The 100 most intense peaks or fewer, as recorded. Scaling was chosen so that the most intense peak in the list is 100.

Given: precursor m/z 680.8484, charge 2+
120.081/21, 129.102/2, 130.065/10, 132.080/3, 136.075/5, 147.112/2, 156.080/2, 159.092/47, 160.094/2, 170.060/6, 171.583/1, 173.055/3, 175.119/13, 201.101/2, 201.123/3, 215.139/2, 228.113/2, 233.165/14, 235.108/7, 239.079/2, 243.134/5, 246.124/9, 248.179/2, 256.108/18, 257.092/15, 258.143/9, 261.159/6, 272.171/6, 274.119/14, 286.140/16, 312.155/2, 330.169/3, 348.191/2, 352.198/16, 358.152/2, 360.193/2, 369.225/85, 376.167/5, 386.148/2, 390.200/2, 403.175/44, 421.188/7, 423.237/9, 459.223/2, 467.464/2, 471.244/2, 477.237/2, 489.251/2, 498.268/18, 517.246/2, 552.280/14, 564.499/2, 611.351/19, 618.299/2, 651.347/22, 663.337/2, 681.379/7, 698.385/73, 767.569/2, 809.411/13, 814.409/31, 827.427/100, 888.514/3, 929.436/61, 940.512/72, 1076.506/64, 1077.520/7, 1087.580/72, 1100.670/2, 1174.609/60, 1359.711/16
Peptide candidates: {"WSFLESLEPPR": 0.99}
Mods: none
Formula: C64H93N15O18
Explained intensity: 68%
Bond coverage: 10 of 10
Precursor neutral mass: 1359.682 Da
Order taken from the database: none
Labelled peaks:
mz,ion
175.119,y1
272.171,y2
369.225,y3
498.268,y4
611.351,y5
698.385,y6
827.427,y7
940.512,y8
1087.580,y9
1174.609,y10
274.119,b2
421.188,b3
352.198,y3-17
809.411,y7-18
256.108,b2-18
403.175,b3-18
246.124,a2
201.123,int. SL
215.139,int. LE-28
233.165,int. FL-28
235.108,int. SF
243.134,int. LE
261.159,int. FL
348.191,int. SFL
390.200,int. FLE
477.237,int. SFLE
120.081,immonium F
159.092,immonium W
160.094,immonium W isotope

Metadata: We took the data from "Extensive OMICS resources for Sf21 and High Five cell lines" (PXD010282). Species listed for the study: Spodoptera frugiperda and Trichoplusia ni. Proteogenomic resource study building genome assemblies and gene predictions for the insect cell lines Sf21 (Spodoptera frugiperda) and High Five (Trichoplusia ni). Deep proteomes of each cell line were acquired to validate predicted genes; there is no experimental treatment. The sample: strain: High Five; material: cells; extract: tryptic peptides, high pH reversed-phase prefractionated; method: MaxQuant Andromeda peak list, HCD FTMS. The protein sample was treated with trypsin for digestion. Fragment peaks have been charge-reduced to 1+ wherever their charge could be determined.